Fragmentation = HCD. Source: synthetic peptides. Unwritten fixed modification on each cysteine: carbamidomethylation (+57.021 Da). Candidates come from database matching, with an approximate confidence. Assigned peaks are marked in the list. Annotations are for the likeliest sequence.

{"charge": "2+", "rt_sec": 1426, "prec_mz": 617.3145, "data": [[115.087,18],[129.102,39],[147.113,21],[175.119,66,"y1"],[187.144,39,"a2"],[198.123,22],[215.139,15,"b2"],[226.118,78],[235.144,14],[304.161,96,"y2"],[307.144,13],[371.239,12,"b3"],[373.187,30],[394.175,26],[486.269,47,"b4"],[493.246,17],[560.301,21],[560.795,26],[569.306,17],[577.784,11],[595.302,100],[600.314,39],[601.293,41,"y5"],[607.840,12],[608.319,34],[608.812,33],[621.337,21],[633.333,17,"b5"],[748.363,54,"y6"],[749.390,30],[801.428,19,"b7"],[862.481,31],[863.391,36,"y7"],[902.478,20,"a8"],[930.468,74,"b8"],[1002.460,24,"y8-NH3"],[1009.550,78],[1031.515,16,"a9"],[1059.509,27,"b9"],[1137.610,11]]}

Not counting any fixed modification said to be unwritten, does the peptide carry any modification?
No reportable modification.

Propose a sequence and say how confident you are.
TLRDFPAEER - high

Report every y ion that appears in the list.
y1, y2, y5, y6 and y7.